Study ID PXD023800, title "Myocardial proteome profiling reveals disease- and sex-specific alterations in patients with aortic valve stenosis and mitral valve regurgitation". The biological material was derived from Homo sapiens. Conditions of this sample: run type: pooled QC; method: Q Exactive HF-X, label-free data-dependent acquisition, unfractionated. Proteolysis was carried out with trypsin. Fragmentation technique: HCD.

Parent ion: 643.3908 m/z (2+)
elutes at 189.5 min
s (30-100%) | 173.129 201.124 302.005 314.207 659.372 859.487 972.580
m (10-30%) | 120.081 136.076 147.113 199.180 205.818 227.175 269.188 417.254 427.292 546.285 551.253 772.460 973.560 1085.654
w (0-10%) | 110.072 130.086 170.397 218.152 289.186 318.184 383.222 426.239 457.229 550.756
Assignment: SIILSILEQAAK
Confidence: very high
Other possibilities: none close
PTMs: none | Precursor error: +1.4 ppm | Bond coverage: 10 of 11 | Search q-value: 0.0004 | Observed mass: 1284.767 Da | Cleavage: one end was not made by the enzyme
Labelled peaks:
y1-NH3 130.086
y1 147.113
a2 173.129
internal-II-CO 199.180
b2 201.124
y2 218.152
internal-II 227.175
y3 289.186
b3 314.207
y4 417.254
b4 427.292
y5 546.285
y6 659.372
y7 772.460
y8 859.487
y9 972.580
y10 1085.654